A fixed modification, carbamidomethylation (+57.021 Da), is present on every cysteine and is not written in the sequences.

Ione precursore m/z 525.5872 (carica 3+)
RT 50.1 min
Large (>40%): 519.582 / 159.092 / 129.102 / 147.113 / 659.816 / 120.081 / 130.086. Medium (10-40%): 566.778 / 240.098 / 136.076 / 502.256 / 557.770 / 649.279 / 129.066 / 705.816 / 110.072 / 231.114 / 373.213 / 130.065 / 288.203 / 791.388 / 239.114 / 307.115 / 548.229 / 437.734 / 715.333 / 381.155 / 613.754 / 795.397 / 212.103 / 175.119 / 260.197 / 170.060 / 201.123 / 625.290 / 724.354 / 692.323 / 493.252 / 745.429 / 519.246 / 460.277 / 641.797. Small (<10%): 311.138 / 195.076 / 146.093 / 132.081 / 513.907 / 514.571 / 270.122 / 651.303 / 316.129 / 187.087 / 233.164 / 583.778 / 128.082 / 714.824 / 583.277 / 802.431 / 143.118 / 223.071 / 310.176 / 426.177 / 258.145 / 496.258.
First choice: QQWEEEEREALK
Match confidence: 0.99
PTMs: none
Matched intensity: 59%
Cleavages seen: 8 of 11
Protein: Coiled-coil domain-containing protein 174 (CCDC174, Q6PII3)
Residues: 216-227
Precursor neutral mass: 1573.740 Da
Order not fixed by the main ion series: E7-R8, E9-A10
Ions assigned: p-H2O(3+) 519.582; imm(W) 159.092; y1-H2O 129.102; y1 147.113; y10(2+) 659.816; y1-NH3 130.086; y9(2+) 566.778; b2-NH3 240.098; y8(2+) 502.256; y9-H2O(2+) 557.770; b10-H2O(2+) 649.279; b11-H2O(2+) 705.816; y6(2+) 373.213; b2-H2O 239.114; y7(2+) 437.734; y11-NH3(2+) 715.333; b9-H2O(2+) 613.754; y2 260.197; y8-H2O(2+) 493.252; y4 460.277; y10-NH3(2+) 651.303; internal-WE 316.129; b11(2+) 714.824; b3-NH3 426.177

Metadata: Sample origin: Homo sapiens. Digest: trypsin. Fragmentation | HCD.